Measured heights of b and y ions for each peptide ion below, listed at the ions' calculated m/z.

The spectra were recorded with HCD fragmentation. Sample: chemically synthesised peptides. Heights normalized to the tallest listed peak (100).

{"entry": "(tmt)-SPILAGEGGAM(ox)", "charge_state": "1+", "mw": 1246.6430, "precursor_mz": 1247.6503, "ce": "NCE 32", "mz_values": [166.053, 237.090, 294.112, 317.202, 351.133, 414.255, 480.176, 527.339, 537.197, 608.234, 640.423, 711.460, 721.319, 768.482, 897.524, 931.455, 954.546, 1011.567, 1082.604], "intensity_values": [4, 2, 2, 42, 4, 3, 1, 64, 6, 5, 100, 78, 4, 30, 53, 9, 20, 29, 30], "annotation": ["y1", "y2", "y3", "b1", "y4", "b2", "y5", "b3", "y6", "y7", "b4", "b5", "y8", "b6", "b7", "y10", "b8", "b9", "b10"]}

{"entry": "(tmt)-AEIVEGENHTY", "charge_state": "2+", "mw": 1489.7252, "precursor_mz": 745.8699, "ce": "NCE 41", "mz_values": [182.081, 283.129, 301.207, 420.188, 430.250, 543.334, 604.809, 642.402, 655.333, 771.445, 828.466, 957.509, 1071.552], "intensity_values": [5, 4, 20, 3, 100, 96, 2, 66, 1, 45, 38, 41, 27], "annotation": ["y1", "y2", "b1", "y3", "b2", "b3", "b9 2+", "b4", "b10 2+", "b5", "b6", "b7", "b8"]}

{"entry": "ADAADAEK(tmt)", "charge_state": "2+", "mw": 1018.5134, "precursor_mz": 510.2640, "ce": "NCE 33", "mz_values": [187.071, 258.108, 329.146, 346.195, 376.276, 444.173, 505.318, 515.210, 576.355, 691.382, 762.419, 833.457], "intensity_values": [43, 100, 15, 3, 59, 14, 79, 4, 72, 100, 30, 8], "annotation": ["b2", "b3", "b4", "y4 2+", "y1", "b5", "y2", "b6", "y3", "y4", "y5", "y6"]}

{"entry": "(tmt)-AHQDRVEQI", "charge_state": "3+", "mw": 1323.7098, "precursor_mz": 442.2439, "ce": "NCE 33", "mz_values": [132.102, 219.637, 283.666, 301.207, 341.180, 419.230, 438.266, 468.764, 533.286, 597.315, 644.373, 681.352, 759.400, 887.458], "intensity_values": [14, 18, 9, 20, 6, 27, 32, 6, 100, 49, 2, 3, 4, 4], "annotation": ["y1", "b2 2+", "b3 2+", "b1", "b4 2+", "b5 2+", "b2", "b6 2+", "b7 2+", "b8 2+", "y5", "b4", "y6", "y7"]}

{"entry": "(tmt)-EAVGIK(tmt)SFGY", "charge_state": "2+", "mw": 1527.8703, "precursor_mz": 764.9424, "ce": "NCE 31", "mz_values": [239.103, 359.213, 430.250, 528.845, 529.318, 572.361, 586.340, 645.895, 674.405, 699.424, 830.461, 943.545, 1000.567, 1056.682, 1099.635, 1170.672], "intensity_values": [2, 73, 74, 71, 79, 69, 41, 95, 75, 43, 57, 16, 100, 5, 45, 76], "annotation": ["y2", "b1", "b2", "b6 2+", "b3", "b7 2+", "b4", "b8 2+", "b9 2+", "b5", "y5", "y6", "y7", "b6", "y8", "y9"]}

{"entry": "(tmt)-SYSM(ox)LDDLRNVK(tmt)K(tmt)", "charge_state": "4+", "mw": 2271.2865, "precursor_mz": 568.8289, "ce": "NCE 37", "mz_values": [317.202, 367.270, 368.254, 376.276, 405.948, 416.805, 444.291, 473.826, 480.266, 520.328, 567.298, 569.339, 608.419, 714.333, 1057.471], "intensity_values": [2, 2, 1, 3, 100, 2, 18, 6, 2, 2, 3, 59, 1, 1, 3], "annotation": ["b1", "y2 2+", "y5 3+", "y1", "y6 3+", "y3 2+", "y7 3+", "y4 2+", "b2", "y9 3+", "b3", "y10 3+", "y6 2+", "b4", "b7"]}

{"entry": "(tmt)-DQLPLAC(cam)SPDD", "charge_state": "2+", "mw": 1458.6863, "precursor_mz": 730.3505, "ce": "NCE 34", "mz_values": [134.045, 249.072, 345.197, 346.124, 433.157, 473.256, 586.340, 593.187, 683.393, 796.477, 867.514, 874.361, 1027.544, 1114.576], "intensity_values": [1, 11, 12, 100, 22, 33, 83, 2, 11, 31, 31, 2, 15, 14], "annotation": ["y1", "y2", "b1", "y3", "y4", "b2", "b3", "y5", "b4", "b5", "b6", "y8", "b7", "b8"]}

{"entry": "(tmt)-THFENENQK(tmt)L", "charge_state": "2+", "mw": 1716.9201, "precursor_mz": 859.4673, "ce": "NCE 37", "mz_values": [331.218, 468.277, 489.360, 615.345, 617.418, 694.362, 731.461, 744.388, 793.920, 858.431, 860.504, 974.547, 987.473, 1101.516, 1103.589, 1250.658, 1387.717], "intensity_values": [100, 73, 22, 30, 25, 34, 59, 34, 41, 29, 22, 39, 17, 21, 51, 55, 22], "annotation": ["b1", "b2", "y2", "b3", "y3", "y9 2+", "y4", "b4", "b9 2+", "b5", "y5", "y6", "b6", "b7", "y7", "y8", "y9"]}